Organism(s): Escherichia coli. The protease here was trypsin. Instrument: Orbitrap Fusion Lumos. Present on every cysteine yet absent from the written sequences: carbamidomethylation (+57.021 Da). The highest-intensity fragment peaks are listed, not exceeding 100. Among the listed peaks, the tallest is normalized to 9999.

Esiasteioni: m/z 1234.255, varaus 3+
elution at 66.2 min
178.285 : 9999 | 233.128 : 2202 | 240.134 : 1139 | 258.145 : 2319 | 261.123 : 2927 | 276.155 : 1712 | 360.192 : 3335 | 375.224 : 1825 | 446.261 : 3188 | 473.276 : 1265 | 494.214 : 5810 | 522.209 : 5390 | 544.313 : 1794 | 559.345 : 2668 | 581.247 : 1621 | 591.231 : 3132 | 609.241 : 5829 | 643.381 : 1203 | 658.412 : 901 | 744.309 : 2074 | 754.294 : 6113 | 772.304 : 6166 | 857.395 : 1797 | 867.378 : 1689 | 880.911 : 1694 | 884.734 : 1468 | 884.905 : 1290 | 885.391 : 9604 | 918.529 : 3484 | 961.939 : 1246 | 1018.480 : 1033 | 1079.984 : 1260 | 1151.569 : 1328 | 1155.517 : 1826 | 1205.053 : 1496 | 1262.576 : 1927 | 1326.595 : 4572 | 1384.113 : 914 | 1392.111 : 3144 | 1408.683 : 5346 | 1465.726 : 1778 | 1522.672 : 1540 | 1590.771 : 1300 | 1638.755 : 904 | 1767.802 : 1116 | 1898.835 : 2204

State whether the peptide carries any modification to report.
Yes, it bears cyclisation to pyroglutamate on the N-terminus.

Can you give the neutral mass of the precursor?
Using (m/z − 1.00728) × 3, the mass is 3699.743 Da.

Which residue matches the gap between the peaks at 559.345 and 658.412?
Measured gap 99.067 versus residue mass 99.068: a match to valine (V).

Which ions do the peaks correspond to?
internal PY-28 = 233.128, y2-18 = 258.145, internal PY = 261.123, y2 = 276.155, internal PYV = 360.192, y3 = 375.224, y4 = 446.261, internal PYVL = 473.276, a4 = 494.214, b4 = 522.209, internal PYVLA = 544.313, y5 = 559.345, a5 = 581.247, b5-18 = 591.231, b5 = 609.241, internal PYVLAV = 643.381, y6 = 658.412, a6 = 744.309, b6-18 = 754.294, b6 = 772.304, a7 = 857.395, b7-18 = 867.378, b7 = 885.391, y8 = 918.529, b15^2 = 961.939, b16^2 = 1018.480, b19^2 = 1155.517, b20^2 = 1205.053, b22^2 = 1326.595, b23^2 = 1392.111, y24^2 = 1408.683, y14-18 = 1590.771

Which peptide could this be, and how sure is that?
- [Gln->pyro-Glu]-QSWHSYIPYTDRIEYLGGCVNEMPYVLAVEK (0.99)

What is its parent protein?
NADH-quinone oxidoreductase subunit C/D (nuoC, Q8XCW9), residues 263 to 293.